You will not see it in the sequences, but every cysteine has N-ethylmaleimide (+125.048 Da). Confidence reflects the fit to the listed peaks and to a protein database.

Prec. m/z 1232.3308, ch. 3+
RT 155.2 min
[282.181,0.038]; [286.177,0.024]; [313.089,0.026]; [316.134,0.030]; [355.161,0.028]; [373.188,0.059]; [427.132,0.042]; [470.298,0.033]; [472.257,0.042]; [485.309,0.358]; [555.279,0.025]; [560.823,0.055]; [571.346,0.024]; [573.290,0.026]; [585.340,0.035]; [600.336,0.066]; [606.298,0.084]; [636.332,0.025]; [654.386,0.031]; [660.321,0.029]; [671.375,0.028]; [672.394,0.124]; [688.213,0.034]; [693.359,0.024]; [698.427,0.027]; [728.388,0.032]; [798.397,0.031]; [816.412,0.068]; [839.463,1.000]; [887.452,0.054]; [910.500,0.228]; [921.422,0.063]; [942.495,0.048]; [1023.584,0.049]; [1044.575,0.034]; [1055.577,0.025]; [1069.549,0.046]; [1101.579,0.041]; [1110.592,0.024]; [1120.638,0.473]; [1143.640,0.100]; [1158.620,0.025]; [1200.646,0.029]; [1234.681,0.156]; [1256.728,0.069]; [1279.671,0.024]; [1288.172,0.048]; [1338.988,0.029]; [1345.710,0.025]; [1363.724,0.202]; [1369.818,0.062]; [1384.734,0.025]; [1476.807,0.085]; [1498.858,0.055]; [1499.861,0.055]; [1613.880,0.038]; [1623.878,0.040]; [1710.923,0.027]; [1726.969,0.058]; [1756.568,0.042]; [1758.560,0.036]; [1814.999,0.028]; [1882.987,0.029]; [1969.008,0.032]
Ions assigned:
485.309 → y4
600.336 → y5 +D
671.375 → y6 +A
839.463 → y8 +PA
910.500 → y9 +A
1023.584 → y10 +L
1120.638 → y11 +P
560.823 → y11(2+)
1234.681 → y12 +N
1363.724 → y13 +E
1476.807 → y14 +I
1623.878 → y15 +F
1710.923 → y16 +S
1969.008 → y19 +SGN
470.298 → b4
571.346 → b5 +T
286.177 → b5(2+)
672.394 → b6 +T
1044.575 → b9 +PFQ
1143.640 → b10 +V
1256.728 → b11 +L
1369.818 → b12 +L
1498.858 → b13 +E
1613.880 → b14 +D
1726.969 → b15 +I
1288.172 → b23(2+)
1345.710 → y13-H2O
654.386 → b6-H2O
1101.579 → b20-NH3(2+)
1384.734 → b25-NH3(2+)
282.181 → int. PLA
355.161 → int. PAAD
373.188 → int. PFQ
472.257 → int. PFQV
585.340 → int. PFQVL
698.427 → int. PFQVLL
1499.861 → b13 M+1
Top candidate: LKEVTTPFQVLLEDISGNSFIENPLAPAADPQLK 0.99
Modified residues: none
Molecular formula: C168H268N40O53
Calculated mass: 3693.9505 Da
Cleavages seen: 22 of 33
From protein: Zinc finger protein ZPR1 (Zpr1, Q9W379)
Protein's organism: Drosophila melanogaster
Residues the ladder does not order: L1-V4, P7-Q9, S16-N18, P27-A28, P31-K34

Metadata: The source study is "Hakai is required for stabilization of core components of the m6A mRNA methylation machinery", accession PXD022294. Derived from Drosophila melanogaster. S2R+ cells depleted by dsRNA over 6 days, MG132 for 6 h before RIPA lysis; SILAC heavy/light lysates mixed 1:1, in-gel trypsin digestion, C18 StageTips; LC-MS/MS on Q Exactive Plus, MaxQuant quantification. enzyme=trypsin. The instrument in this experiment was Q Exactive Plus; ions were fragmented by HCD.